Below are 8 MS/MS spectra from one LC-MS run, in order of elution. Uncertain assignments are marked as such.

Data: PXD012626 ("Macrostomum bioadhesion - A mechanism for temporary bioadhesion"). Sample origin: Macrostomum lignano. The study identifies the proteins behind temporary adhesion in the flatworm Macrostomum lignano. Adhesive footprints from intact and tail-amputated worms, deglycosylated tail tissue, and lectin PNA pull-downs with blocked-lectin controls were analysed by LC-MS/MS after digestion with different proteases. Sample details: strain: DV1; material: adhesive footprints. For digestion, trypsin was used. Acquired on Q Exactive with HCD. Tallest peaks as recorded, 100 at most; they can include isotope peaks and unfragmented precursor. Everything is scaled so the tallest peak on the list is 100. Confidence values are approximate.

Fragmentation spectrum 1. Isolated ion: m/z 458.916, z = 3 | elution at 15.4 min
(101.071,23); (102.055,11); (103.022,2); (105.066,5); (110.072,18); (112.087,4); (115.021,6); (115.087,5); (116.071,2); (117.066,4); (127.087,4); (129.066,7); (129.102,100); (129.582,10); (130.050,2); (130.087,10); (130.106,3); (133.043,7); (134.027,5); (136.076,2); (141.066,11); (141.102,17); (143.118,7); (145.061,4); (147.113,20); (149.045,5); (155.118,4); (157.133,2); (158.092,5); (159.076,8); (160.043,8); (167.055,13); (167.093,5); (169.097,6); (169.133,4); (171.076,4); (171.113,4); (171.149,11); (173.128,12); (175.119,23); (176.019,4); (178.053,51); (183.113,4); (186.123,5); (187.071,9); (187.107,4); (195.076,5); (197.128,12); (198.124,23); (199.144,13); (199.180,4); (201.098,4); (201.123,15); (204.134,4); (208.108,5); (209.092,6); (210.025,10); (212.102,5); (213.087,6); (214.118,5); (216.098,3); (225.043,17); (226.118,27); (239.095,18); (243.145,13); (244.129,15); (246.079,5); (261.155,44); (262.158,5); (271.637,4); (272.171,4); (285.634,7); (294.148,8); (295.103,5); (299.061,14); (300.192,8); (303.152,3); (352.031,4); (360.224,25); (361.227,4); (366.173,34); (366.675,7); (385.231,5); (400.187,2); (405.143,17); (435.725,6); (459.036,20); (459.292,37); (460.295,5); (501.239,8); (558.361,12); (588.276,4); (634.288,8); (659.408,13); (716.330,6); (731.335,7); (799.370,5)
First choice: [+57.0215]-GKGGSGSQTVVVNK [45%]; or GK[+57.0215]GGSGSQTVVVNK [5%]
Explained peaks (top candidate): [(101.071, "Imm-Q"), (129.102, "y1-H2O"), (130.087, "y1-NH3"), (147.113, "y1"), (226.118, "b2-NH3"), (243.145, "b2"), (244.129, "y2-NH3"), (261.155, "y2"), (262.158, "y2 13C"), (272.171, "a3"), (285.634, "b7-H2O²⁺"), (300.192, "int(TVV)"), (360.224, "y3"), (361.227, "y3 13C"), (385.231, "y7-H2O²⁺"), (400.187, "b9-H2O²⁺"), (501.239, "b6"), (558.361, "y5"), (588.276, "b7"), (659.408, "y6"), (716.330, "b8"), (799.370, "b9-H2O")]

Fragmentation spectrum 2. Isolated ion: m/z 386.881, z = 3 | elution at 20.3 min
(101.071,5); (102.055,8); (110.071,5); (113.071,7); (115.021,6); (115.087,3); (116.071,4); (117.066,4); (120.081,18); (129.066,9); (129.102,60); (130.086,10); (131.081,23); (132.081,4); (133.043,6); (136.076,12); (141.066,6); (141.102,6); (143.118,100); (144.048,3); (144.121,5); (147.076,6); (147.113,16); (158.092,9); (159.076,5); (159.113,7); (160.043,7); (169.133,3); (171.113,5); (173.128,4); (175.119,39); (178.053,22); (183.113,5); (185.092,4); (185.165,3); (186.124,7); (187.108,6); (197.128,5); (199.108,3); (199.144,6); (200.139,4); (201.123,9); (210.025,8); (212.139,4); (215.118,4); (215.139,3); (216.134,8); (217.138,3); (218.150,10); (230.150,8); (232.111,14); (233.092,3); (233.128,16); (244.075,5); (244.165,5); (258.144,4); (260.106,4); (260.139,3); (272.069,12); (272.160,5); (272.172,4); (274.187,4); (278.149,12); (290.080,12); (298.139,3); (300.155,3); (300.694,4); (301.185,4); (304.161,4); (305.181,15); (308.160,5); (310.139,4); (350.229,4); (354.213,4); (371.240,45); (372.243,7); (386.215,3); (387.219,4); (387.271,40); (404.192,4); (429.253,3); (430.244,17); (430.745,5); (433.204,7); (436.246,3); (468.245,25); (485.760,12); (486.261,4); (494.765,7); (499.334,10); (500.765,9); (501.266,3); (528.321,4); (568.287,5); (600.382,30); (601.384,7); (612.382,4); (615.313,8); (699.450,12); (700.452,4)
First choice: [+57.0215]-IEC[+57.0215]VTKPVR [90%]
PTMs: carbamidomethylation on the N-terminus and carbamidomethylation on C3; Chemical formula: C49H87N15O15S; Calculated monoisotopic mass: 1157.6227 Da
Explained peaks: [(102.055, "Imm-E"), (133.043, "Imm-C(cam)"), (143.118, "a1"), (144.121, "a1 13C"), (158.092, "y1-NH3"), (171.113, "b1"), (175.119, "y1"), (186.124, "y3²⁺"), (272.160, "a2"), (274.187, "y2"), (300.155, "b2"), (300.694, "y5²⁺"), (350.229, "y6²⁺"), (354.213, "y3-NH3"), (371.240, "y3"), (372.243, "y3 13C"), (430.244, "y7²⁺"), (430.745, "y7²⁺ 13C"), (485.760, "y8-H2O²⁺"), (486.261, "y8-H2O²⁺ 13C"), (494.765, "y8²⁺"), (499.334, "y4"), (600.382, "y5"), (601.384, "y5 13C"), (699.450, "y6"), (700.452, "y6 13C")]

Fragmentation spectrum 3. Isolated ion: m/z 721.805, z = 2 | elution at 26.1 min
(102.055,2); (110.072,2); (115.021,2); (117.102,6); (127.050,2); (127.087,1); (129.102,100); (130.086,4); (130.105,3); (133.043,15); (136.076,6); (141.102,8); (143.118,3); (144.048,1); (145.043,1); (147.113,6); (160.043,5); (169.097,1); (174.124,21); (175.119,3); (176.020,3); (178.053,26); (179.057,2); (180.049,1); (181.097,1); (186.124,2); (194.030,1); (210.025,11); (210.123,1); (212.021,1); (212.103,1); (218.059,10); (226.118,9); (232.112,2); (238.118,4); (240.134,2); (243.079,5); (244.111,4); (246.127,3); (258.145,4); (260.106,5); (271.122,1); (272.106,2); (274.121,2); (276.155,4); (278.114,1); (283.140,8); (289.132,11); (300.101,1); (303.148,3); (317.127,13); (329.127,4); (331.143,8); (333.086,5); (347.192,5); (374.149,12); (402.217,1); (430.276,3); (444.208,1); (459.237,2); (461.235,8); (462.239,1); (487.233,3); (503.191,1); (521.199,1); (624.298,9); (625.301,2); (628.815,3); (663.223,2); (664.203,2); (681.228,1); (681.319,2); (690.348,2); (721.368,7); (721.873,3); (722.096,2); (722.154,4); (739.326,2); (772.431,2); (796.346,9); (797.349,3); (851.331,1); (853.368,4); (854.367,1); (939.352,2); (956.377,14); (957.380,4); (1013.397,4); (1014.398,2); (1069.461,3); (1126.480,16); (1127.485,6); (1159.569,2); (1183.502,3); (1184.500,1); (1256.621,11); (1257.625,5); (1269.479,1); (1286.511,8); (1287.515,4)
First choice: [+57.0215]-VC[+57.0215]GLC[+57.0215]GDYNAEK [85%]
PTMs: carbamidomethylation on the N-terminus, carbamidomethylation on C2 and carbamidomethylation on C5; Chemical formula: C58H91N17O22S2; Calculated monoisotopic mass: 1441.5966 Da
Explained peaks: [(102.055, "Imm-E"), (129.102, "a1"), (130.086, "y1-NH3"), (130.105, "a1 13C"), (133.043, "Imm-C(cam)"), (136.076, "Imm-Y"), (147.113, "y1"), (218.059, "int(C[+57.0215]G)"), (246.127, "int(LC[+57.0215]-CO)"), (258.145, "y2-H2O"), (274.121, "int(LC[+57.0215])"), (276.155, "y2"), (278.114, "int(YN)"), (289.132, "a2"), (317.127, "b2"), (331.143, "int(C[+57.0215]GL)"), (333.086, "int(C[+57.0215]GD)"), (347.192, "y3"), (374.149, "b3"), (444.208, "y4-NH3"), (459.237, "a4"), (461.235, "y4"), (462.239, "y4 13C"), (487.233, "b4"), (624.298, "y5"), (625.301, "y5 13C"), (739.326, "y6"), (796.346, "y7"), (797.349, "y7 13C"), (939.352, "y8-NH3"), (956.377, "y8"), (957.380, "y8 13C"), (1069.461, "y9"), (1126.480, "y10"), (1127.485, "y10 13C"), (1269.479, "y11-NH3"), (1286.511, "y11"), (1287.515, "y11 13C")]

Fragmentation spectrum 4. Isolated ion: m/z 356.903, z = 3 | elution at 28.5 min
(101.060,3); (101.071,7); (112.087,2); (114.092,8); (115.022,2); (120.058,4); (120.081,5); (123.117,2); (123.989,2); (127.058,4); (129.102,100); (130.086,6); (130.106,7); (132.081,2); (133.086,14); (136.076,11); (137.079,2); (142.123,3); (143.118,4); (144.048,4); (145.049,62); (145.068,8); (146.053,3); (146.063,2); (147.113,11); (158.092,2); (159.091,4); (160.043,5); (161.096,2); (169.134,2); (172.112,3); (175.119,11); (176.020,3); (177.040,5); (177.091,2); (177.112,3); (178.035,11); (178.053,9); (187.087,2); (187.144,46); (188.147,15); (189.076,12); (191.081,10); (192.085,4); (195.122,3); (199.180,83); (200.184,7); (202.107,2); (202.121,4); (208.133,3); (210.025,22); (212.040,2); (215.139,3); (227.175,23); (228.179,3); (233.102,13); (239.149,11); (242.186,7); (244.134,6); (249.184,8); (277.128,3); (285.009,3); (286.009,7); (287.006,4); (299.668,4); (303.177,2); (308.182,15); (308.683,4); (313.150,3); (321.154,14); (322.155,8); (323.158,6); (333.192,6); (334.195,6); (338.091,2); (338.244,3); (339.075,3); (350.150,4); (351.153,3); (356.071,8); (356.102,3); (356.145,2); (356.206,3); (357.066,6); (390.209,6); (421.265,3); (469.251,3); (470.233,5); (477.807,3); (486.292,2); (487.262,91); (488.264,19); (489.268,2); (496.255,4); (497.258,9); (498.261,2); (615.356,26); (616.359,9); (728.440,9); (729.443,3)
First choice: LLLIKPSGAR as its M+1 isotope [99%]
PTMs: none; Chemical formula: C49H90N14O12; Calculated monoisotopic mass: 1066.6863 Da
Explained peaks: [(112.087, "Imm-R-NH3"), (158.092, "y1-NH3"), (175.119, "y1"), (199.180, "a2"), (200.184, "a2 13C"), (227.175, "b2"), (228.179, "b2 13C"), (244.134, "y5²⁺"), (299.668, "y6-NH3²⁺"), (303.177, "y3"), (308.182, "y6²⁺"), (308.683, "y6²⁺ 13C"), (313.150, "int(PSGA)"), (390.209, "y4"), (421.265, "y8²⁺"), (469.251, "y5-H2O"), (470.233, "y5-NH3"), (477.807, "y9²⁺"), (487.262, "y5"), (488.264, "y5 13C"), (489.268, "y5 13C2"), (615.356, "y6"), (616.359, "y6 13C"), (728.440, "y7"), (729.443, "y7 13C")]

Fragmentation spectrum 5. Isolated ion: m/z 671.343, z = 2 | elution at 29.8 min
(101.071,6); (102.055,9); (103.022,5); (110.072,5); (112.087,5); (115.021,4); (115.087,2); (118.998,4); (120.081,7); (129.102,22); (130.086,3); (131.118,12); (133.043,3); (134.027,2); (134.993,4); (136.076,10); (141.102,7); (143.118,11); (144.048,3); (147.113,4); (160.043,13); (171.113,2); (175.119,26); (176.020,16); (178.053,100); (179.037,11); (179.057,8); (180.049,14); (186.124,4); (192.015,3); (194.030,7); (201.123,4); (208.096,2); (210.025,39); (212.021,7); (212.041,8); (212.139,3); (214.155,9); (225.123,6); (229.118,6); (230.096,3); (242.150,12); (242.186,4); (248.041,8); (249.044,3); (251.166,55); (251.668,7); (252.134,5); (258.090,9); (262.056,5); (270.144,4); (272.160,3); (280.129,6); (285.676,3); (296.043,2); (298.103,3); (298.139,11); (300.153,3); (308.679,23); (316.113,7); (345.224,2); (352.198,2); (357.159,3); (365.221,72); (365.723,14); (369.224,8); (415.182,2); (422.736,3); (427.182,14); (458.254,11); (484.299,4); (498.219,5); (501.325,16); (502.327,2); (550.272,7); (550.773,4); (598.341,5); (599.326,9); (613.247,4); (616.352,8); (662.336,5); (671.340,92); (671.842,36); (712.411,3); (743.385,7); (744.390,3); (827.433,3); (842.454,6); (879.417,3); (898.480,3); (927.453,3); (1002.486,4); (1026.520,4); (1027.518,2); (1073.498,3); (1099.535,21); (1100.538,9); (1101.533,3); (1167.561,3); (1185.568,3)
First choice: LQPC[+57.0215]VTC[+57.0215]LPPR as its M+1 isotope [75%]
Explained peaks: [(101.071, "Imm-Q"), (112.087, "Imm-R-NH3"), (133.043, "Imm-C(cam)"), (175.119, "y1"), (214.155, "a2"), (225.123, "b2-NH3"), (242.150, "b2"), (352.198, "y3-NH3"), (369.224, "y3"), (550.272, "y9²⁺"), (550.773, "y9²⁺ 13C"), (662.336, "parent-NH3²⁺"), (743.385, "y6"), (744.390, "y6 13C"), (842.454, "y7"), (1002.486, "y8"), (1099.535, "y9"), (1100.538, "y9 13C"), (1101.533, "y9 13C2")]

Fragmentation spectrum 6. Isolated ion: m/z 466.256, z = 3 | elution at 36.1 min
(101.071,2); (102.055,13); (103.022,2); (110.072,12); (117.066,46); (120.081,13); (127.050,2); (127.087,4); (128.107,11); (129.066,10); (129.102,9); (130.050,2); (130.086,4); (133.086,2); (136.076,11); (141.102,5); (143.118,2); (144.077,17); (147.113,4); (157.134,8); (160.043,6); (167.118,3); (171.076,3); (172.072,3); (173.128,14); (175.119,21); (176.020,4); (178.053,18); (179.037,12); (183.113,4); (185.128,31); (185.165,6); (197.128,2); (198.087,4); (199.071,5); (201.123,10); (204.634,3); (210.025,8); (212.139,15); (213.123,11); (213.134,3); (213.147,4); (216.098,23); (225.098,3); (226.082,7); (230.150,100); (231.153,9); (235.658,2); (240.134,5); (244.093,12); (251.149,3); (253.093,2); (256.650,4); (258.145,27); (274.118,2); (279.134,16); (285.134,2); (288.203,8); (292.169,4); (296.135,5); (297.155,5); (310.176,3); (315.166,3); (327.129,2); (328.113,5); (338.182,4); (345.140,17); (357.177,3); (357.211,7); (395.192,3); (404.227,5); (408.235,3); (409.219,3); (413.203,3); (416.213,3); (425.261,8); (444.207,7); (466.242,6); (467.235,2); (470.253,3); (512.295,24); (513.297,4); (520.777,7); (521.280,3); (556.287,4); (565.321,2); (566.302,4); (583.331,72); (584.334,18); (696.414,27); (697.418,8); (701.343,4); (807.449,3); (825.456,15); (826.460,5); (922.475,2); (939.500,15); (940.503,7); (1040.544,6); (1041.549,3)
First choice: [+57.0215]-SLVTNEIASHLR [75%]
Explained peaks: [(102.055, "Imm-E"), (110.072, "Imm-H"), (117.066, "a1"), (157.134, "int(IA-CO)"), (173.128, "int(VT-CO)"), (175.119, "y1"), (183.113, "int(VT-H2O)"), (185.128, "int(IA)"), (198.087, "int(TN-H2O)"), (201.123, "int(VT)"), (213.134, "y3²⁺"), (216.098, "int(TN)"), (225.098, "int(SH)"), (226.082, "int(NE-H2O)"), (230.150, "a2"), (231.153, "a2 13C"), (240.134, "b2-H2O"), (244.093, "int(NE)"), (251.149, "int(HL)"), (256.650, "y4²⁺"), (258.145, "b2"), (288.203, "y2"), (292.169, "y5²⁺"), (296.135, "int(ASH)"), (297.155, "int(VTN-H2O)"), (315.166, "int(VTN)"), (327.129, "int(TNE-H2O)"), (338.182, "int(SHL)"), (345.140, "int(TNE)"), (357.177, "int(NEI)"), (357.211, "b3"), (404.227, "y7-H2O²⁺"), (408.235, "y3-NH3"), (409.219, "int(IASH)"), (425.261, "y3"), (444.207, "int(VTNE)"), (470.253, "y8²⁺"), (512.295, "y4"), (513.297, "y4 13C"), (520.777, "y9²⁺"), (521.280, "y9²⁺ 13C"), (565.321, "y5-H2O"), (566.302, "y5-NH3"), (583.331, "y5"), (584.334, "y5 13C"), (696.414, "y6"), (697.418, "y6 13C"), (701.343, "b6"), (807.449, "y7-H2O"), (825.456, "y7"), (826.460, "y7 13C"), (922.475, "y8-NH3"), (939.500, "y8"), (940.503, "y8 13C"), (1040.544, "y9"), (1041.549, "y9 13C")]

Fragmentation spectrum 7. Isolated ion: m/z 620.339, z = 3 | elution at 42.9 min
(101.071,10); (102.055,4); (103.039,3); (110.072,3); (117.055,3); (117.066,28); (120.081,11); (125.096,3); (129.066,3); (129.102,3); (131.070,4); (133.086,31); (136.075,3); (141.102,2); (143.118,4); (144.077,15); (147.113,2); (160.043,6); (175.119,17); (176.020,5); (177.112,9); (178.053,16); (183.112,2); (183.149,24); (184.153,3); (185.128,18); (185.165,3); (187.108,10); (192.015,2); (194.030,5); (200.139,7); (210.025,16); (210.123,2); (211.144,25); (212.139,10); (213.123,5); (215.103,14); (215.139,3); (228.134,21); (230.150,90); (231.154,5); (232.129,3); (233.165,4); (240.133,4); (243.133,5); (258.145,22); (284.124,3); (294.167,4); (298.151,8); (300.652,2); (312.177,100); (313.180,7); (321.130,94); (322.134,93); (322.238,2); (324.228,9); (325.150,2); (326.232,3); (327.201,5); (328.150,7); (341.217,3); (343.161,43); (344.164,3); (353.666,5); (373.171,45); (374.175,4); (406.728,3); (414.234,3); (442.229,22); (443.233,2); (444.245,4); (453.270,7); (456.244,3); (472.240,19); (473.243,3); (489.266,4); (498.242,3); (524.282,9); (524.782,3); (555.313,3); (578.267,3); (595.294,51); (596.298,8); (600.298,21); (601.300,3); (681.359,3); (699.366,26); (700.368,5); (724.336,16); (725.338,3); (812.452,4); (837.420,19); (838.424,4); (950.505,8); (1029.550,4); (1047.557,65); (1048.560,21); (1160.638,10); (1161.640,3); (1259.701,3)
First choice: [+57.0215]-SIDVQVLPLLEPADHR [75%]
Explained peaks: [(101.071, "Imm-Q"), (102.055, "Imm-E"), (110.072, "Imm-H"), (117.066, "a1"), (175.119, "y1"), (183.149, "int(LP-CO)"), (184.153, "int(LP-CO) 13C"), (187.108, "int(DV-CO)"), (200.139, "int(VQ-CO)"), (211.144, "int(LP)"), (215.103, "int(DV)"), (215.139, "int(LE-CO)"), (228.134, "int(VQ)"), (230.150, "a2"), (231.154, "a2 13C"), (240.133, "b2-H2O"), (243.133, "int(LE)"), (258.145, "b2"), (284.124, "int(PAD)"), (294.167, "y2-H2O"), (298.151, "y5²⁺"), (312.177, "y2"), (313.180, "y2 13C"), (324.228, "int(LPL)"), (327.201, "int(VQV)"), (341.217, "int(QVL)"), (343.161, "int(DVQ)"), (344.164, "int(DVQ) 13C"), (353.666, "y6-H2O²⁺"), (373.171, "b3"), (374.175, "b3 13C"), (442.229, "int(DVQV)"), (443.233, "int(DVQV) 13C"), (444.245, "a4"), (453.270, "int(PLLE)"), (456.244, "int(IDVQ)"), (472.240, "b4"), (473.243, "b4 13C"), (498.242, "y4"), (524.282, "y9²⁺"), (524.782, "y9²⁺ 13C"), (578.267, "y5-NH3"), (595.294, "y5"), (596.298, "y5 13C"), (600.298, "b5"), (601.300, "b5 13C"), (681.359, "b6-H2O"), (699.366, "b6"), (700.368, "b6 13C"), (724.336, "y6"), (725.338, "y6 13C"), (812.452, "b7"), (837.420, "y7"), (838.424, "y7 13C"), (950.505, "y8"), (1029.550, "y9-H2O"), (1047.557, "y9"), (1048.560, "y9 13C"), (1160.638, "y10"), (1161.640, "y10 13C"), (1259.701, "y11")]

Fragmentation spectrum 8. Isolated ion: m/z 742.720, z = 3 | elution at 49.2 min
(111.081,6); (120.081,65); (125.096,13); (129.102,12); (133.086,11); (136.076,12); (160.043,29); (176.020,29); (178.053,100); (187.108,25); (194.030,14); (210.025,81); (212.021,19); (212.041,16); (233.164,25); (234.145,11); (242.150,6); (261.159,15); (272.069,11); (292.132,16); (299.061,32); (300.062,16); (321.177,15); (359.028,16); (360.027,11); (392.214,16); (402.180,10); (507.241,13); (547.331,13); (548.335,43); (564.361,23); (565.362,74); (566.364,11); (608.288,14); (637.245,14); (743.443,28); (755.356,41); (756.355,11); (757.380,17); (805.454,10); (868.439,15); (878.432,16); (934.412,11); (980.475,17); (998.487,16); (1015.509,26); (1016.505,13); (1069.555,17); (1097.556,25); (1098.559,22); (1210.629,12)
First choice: DVADRLSPGSVIFLFTDASSK as its M+1 isotope [99%]
PTMs: none; Chemical formula: C99H157N25O33; Calculated monoisotopic mass: 2224.1376 Da
Explained peaks: [(120.081, "Imm-F"), (129.102, "y1-H2O"), (187.108, "a2"), (234.145, "y2"), (321.177, "y3"), (392.214, "y4"), (507.241, "y5"), (608.288, "y6"), (755.356, "y7"), (756.355, "y7 13C"), (757.380, "b7"), (868.439, "y8"), (980.475, "b10-H2O"), (998.487, "b10"), (1015.509, "y9"), (1016.505, "y9 13C"), (1069.555, "a11"), (1097.556, "b11"), (1098.559, "b11 13C")]